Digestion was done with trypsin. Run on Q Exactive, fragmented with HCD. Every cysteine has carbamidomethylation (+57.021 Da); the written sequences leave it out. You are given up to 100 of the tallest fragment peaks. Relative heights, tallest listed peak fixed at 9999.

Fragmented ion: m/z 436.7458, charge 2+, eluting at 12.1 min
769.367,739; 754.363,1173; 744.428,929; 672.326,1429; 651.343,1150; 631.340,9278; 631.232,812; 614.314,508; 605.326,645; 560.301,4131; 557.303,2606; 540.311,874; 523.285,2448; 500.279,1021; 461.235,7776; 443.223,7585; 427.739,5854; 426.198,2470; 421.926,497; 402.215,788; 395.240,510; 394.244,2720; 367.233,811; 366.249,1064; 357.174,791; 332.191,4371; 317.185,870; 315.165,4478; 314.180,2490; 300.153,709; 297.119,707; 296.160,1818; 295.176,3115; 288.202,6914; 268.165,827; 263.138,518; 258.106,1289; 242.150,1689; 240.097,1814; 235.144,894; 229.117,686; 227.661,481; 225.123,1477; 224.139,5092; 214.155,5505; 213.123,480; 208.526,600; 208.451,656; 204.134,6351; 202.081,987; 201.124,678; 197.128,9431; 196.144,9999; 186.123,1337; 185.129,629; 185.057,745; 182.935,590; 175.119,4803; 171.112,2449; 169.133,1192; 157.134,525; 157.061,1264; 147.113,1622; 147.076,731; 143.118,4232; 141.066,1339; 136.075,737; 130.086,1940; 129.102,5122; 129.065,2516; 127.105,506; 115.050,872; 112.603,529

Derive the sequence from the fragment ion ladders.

In neutral form, the 2+ precursor at m/z 436.7458 has a mass of 871.477 Da.

y series, read from the C-terminus, starting from water plus a proton (19.018):
y1 147.113: +128.095 = K
y2 204.134: +57.021 = G
y3 332.191: +128.057 = Q
y4 461.235: +129.044 = E
y5 560.301: +99.066 = V
y6 631.340: +71.039 = A
y7 744.428: +113.088 = L/I
Final y -> MH+: 128.06 = Q

The matched peptide reads QLAVEQGK and has a calculated mass of 871.476 Da. The mass differences alone cannot distinguish L from I.

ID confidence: secure
Ion assignments:
129.102: y(1)-H2O
130.086: y(1)-NH3
143.118: AV-CO internal
147.113: y(1)
157.134: LA-CO internal
171.112: AV internal
185.129: LA internal
186.123: y(2)-H2O
201.124: VE-CO internal
204.134: y(2)
214.155: a(2)
224.139: b(2)-H2O
225.123: b(2)-NH3
229.117: VE internal
240.097: EQ-H2O internal
242.150: b(2)
258.106: EQ internal
295.176: b(3)-H2O
296.160: b(3)-NH3
300.153: AVE internal
314.180: y(3)-H2O
315.165: y(3)-NH3
332.191: y(3)
357.174: VEQ internal
394.244: b(4)-H2O
427.739: precursor-H2O 2+
443.223: y(4)-H2O
461.235: y(4)
523.285: b(5)-H2O
560.301: y(5)
614.314: y(6)-NH3
631.340: y(6)
651.343: b(6)-H2O
744.428: y(7)